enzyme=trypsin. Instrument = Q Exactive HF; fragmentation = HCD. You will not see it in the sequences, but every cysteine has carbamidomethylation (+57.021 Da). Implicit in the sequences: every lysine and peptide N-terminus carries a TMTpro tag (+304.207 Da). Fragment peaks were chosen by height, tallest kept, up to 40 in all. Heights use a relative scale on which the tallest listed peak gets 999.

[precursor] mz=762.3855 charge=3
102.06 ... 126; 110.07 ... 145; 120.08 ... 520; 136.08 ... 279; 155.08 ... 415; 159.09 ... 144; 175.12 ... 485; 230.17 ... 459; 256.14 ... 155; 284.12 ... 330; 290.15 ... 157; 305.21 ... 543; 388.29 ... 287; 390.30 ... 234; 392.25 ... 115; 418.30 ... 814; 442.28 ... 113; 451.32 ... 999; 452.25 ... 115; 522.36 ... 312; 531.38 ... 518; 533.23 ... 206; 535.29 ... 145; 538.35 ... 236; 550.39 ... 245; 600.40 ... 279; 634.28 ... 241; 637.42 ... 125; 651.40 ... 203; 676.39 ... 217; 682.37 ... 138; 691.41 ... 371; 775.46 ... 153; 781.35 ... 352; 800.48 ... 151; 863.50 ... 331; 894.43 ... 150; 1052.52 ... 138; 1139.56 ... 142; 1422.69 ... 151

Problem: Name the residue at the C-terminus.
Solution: R (arginine).

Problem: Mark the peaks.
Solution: 175.12 y1 +R, 290.15 y2 +D, 533.23 y5 +GGE, 634.28 y6 +T, 781.35 y7 +F, 894.43 y8 +L, 418.30 b1 +I, 531.38 b2 +L, 691.41 b3 +C, 863.50 b5 +AT, 390.30 a1, 284.12 int(PGE), 102.06 immonium E, 120.08 immonium F, 305.21 cleaved tag

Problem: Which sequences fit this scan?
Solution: {"ILCATPGESGTLFTGGEDR": "secure, 99%"}

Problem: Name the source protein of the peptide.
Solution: Uncharacterized protein At1g65030 (At1g65030, Q8H177), residues 216 to 234.

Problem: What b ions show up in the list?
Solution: b1, b2, b3 and b5.